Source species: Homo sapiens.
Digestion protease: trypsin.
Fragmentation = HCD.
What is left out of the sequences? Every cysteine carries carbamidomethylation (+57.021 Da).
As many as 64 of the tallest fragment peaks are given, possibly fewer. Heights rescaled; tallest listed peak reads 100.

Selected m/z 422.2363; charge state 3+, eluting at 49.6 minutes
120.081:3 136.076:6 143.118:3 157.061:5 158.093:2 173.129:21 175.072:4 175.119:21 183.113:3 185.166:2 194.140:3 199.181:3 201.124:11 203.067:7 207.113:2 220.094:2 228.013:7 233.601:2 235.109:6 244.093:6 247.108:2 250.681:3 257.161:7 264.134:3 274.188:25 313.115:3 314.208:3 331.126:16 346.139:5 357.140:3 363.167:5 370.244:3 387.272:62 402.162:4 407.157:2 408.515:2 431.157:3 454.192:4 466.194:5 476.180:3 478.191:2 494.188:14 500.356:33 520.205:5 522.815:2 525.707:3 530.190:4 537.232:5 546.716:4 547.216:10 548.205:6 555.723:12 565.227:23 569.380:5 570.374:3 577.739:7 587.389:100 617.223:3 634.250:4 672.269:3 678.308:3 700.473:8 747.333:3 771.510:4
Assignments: y1 +R = 175.119, y2 +V = 274.188, y3 +I = 387.272, y3^2+ = 194.140, y4 +L = 500.356, y4^2+ = 250.681, y5 +S = 587.389, y6 +I = 700.473, y7 +A = 771.510, b2 +SD = 203.067, b3 +Q = 331.126, b4 +Y = 494.188, b5 +A = 565.227, b6 +I = 678.308, y1-NH3 = 158.093, y2-NH3 = 257.161, y3-NH3 = 370.244, y5-H2O = 569.380, y9-H2O^2+ = 522.815, b3-H2O = 313.115, b4-H2O = 476.180, b5-H2O = 547.216, b5-NH3 = 548.205, b7-H2O = 747.333, a2 = 175.072, a4 = 466.194, a5 = 537.232, int(IS-CO) = 173.129, int(IS-H2O) = 183.113, int(IS) = 201.124, int(YA-CO) = 207.113, int(YA) = 235.109, int(DQ) = 244.093, int(ISL) = 314.208, int(QYA) = 363.167, int(DQY) = 407.157, int(DQYA) = 478.191, imm(Y) = 136.076
Possible identities:
  SDQYAISLIVR (prob. 0.99)
PTMs: none; Intensity explained: 82%; From protein: WD repeat and coiled-coil-containing protein (WDCP, Q9H6R7); Residues: 419-429; Taxon: Homo sapiens